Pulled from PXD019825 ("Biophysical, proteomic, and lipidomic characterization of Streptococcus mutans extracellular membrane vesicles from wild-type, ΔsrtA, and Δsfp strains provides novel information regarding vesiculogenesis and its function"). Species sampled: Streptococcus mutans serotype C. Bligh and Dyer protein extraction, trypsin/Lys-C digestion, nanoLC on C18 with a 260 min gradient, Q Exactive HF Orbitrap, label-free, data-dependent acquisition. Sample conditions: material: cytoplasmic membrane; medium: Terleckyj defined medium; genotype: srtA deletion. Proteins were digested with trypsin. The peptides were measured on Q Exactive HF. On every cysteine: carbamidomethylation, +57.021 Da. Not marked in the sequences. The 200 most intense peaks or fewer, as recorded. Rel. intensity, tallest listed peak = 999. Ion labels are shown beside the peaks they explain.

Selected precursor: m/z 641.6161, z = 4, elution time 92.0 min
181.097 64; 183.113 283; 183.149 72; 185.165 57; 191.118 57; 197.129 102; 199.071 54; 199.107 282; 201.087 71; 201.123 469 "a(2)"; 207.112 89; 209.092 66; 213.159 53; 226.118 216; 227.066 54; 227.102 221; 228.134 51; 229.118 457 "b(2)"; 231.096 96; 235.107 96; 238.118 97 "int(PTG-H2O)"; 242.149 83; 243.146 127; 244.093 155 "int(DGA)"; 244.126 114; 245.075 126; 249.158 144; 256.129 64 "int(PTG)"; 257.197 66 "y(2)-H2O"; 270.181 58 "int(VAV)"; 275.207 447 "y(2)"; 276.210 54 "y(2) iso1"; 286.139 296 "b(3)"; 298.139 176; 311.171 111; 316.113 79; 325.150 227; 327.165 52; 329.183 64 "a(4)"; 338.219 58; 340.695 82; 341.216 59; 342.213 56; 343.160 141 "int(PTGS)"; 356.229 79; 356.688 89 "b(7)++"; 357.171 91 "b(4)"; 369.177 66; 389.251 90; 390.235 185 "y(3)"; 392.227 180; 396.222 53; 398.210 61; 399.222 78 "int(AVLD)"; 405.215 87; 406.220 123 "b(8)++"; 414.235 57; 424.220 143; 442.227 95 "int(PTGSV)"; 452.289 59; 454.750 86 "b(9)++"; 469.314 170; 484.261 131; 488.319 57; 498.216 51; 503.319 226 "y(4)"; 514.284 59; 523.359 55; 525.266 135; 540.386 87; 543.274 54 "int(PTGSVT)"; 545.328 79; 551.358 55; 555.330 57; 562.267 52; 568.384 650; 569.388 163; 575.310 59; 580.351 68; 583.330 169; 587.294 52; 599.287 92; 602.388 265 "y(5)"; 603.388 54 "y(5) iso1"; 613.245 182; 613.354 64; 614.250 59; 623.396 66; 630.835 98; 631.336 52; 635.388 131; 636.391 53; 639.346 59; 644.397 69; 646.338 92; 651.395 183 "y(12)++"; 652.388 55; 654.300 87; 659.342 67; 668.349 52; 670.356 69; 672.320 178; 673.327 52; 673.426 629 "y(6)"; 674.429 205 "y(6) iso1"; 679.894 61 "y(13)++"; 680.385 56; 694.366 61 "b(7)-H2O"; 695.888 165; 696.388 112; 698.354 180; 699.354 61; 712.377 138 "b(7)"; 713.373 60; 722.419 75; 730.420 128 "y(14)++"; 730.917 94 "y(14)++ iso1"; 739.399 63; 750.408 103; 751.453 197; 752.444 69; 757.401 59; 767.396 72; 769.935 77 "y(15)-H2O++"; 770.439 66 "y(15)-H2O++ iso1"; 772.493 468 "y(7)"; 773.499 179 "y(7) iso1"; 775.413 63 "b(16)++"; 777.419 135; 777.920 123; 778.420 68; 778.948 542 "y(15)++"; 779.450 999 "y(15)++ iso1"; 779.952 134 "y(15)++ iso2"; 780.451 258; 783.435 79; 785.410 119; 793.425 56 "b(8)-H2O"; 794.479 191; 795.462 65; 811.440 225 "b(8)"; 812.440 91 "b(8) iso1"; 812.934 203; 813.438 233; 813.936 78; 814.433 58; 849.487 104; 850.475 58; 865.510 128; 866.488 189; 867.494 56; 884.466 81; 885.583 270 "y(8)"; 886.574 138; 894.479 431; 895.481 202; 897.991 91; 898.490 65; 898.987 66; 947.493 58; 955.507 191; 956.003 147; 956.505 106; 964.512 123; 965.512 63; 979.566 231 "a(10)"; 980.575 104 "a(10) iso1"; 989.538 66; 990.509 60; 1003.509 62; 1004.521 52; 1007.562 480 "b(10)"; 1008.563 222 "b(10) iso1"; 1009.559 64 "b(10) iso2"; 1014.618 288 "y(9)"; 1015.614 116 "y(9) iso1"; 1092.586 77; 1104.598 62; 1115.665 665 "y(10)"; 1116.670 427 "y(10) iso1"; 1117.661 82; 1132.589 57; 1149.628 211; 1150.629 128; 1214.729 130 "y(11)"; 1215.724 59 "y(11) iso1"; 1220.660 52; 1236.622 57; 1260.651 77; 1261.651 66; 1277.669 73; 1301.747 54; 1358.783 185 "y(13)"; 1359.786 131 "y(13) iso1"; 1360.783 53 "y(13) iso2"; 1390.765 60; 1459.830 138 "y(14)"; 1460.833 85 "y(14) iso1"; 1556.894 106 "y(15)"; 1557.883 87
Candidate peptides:
* LDGAAQRVPVPTGSVTELVAVLDKK, 99%
PTMs: none; Elemental formula: C113H195N31O36; Precursor error: -1.1 ppm; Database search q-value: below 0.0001; Precursor neutral mass: 2562.435 Da; Order taken from the database: L1-D2, A5-R7